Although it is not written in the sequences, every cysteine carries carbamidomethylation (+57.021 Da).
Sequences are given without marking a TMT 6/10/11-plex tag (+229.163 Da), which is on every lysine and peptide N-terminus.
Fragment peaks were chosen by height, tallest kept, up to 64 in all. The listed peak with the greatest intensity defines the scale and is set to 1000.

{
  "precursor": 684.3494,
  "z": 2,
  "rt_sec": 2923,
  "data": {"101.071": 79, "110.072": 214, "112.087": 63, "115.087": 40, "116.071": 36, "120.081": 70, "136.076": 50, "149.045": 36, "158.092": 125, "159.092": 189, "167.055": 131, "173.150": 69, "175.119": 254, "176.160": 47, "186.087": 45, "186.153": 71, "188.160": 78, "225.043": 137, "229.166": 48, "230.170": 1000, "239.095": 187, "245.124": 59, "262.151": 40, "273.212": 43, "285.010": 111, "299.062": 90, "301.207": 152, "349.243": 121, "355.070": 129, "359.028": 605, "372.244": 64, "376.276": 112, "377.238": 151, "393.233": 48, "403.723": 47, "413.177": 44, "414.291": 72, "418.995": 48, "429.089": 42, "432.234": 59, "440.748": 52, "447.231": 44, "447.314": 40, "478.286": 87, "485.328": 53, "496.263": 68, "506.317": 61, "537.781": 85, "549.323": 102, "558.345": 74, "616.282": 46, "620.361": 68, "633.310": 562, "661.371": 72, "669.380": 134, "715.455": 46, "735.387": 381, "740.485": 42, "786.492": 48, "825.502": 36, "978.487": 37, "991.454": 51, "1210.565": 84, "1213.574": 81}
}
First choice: FTAADWGQSR
Reliability: 99%
Next best: nothing close
Formula: C58[13C]4H91N16[15N]O18
Theoretical neutral mass: 1366.6833 Da
Precursor error: +0.7 ppm
Bonds covered: 9 of 9
Protein match: Collagen alpha-1(VI) chain (COL6A1, P12109)
Peptide ends: one end was not made by the enzyme
Fragment matches:
m/z 175.119: y1
m/z 262.151: y2
m/z 447.231: y4
m/z 633.310: y5
m/z 991.454: y9
m/z 377.238: b1
m/z 478.286: b2
m/z 549.323: b3
m/z 620.361: b4
m/z 735.387: b5
m/z 978.487: b7
m/z 158.092: y1-NH3
m/z 245.124: y2-NH3
m/z 616.282: y5-NH3
m/z 349.243: a1
m/z 101.071: immonium Q
m/z 112.087: immonium R-NH3
m/z 120.081: immonium F
m/z 159.092: immonium W
m/z 230.170: intact tag

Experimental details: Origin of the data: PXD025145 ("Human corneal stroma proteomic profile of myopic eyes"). Biological source: Homo sapiens. Recorded for this sample: run type: fraction series; material: corneal stroma tissue (surgical lenticule); clinical group: myopia; tmt channels: low myopia (3 pools) and high myopia (3 pools); fraction: fraction 11. Proteolytic enzyme: trypsin. These are HCD spectra acquired on Q Exactive.